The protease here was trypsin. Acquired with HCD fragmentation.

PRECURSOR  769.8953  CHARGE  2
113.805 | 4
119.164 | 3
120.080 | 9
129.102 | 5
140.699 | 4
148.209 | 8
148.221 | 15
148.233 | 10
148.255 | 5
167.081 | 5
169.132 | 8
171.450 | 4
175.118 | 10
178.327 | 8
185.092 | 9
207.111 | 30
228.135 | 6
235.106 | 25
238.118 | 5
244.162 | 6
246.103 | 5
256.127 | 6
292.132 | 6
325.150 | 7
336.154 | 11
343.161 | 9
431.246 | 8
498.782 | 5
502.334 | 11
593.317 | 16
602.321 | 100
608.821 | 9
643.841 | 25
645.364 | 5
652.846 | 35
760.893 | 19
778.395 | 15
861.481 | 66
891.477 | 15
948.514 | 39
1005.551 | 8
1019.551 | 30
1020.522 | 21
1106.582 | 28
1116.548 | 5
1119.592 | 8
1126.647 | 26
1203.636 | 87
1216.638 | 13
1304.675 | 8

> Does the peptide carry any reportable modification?
No, none.

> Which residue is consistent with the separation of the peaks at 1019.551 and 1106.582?
A difference of 87.031 is observed; it matches serine (S), residue mass 87.032.

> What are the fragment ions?
mz,ion
175.118,y1 +R
502.334,y4 +TLI
861.481,y7 +PFD
431.246,y7^2+
948.514,y8 +S
1019.551,y9 +A
1106.582,y10 +S
1203.636,y11 +P
602.321,y11^2+
1304.675,y12 +T
652.846,y12^2+
235.106,b2 +SF
336.154,b3 +T
593.317,y11-H2O^2+
643.841,y12-H2O^2+
207.111,a2
760.893,parent-H2O^2+
167.081,int PS-H2O
185.092,int PS
238.118,int PSA-H2O
256.127,int PSA
343.161,int PSAS
120.080,immonium F

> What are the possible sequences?
SFTPSASPFDTLIR
Confidence: high, 99%
Next best: none close